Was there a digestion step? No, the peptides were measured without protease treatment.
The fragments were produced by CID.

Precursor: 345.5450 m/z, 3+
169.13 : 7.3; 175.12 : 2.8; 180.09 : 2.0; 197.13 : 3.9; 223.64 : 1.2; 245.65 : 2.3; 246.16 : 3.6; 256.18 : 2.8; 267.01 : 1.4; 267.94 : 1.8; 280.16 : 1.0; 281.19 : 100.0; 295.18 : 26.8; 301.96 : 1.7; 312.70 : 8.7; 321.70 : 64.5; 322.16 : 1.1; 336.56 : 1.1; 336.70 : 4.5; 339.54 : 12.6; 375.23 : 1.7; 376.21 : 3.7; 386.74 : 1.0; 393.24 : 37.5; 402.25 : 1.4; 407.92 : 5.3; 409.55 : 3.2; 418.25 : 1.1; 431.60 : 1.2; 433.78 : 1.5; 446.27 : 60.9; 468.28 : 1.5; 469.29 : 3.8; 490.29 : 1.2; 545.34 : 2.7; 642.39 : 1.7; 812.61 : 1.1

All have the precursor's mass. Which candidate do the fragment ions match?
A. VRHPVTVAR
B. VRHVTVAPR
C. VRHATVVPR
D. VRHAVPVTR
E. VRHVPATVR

Candidate A. Matching the b and y ions to the spectrum gives 13 for A, 6 for B, 6 for C, 6 for D and 9 for E.

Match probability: 99%
Matched peaks:
mz,ion
175.12,y1
246.16,y2
446.27,y4
223.64,y4++
545.34,y5
642.39,y6
321.70,y6++
468.28,y8++
256.18,b2
393.24,b3
490.29,b4
245.65,b4++
295.18,b5++
312.70,y6-H2O++
375.23,b3-H2O
376.21,b3-NH3
336.70,b6-H2O++
339.54,prec-H2O+++
169.13,int(PV-CO)
197.13,int(PV)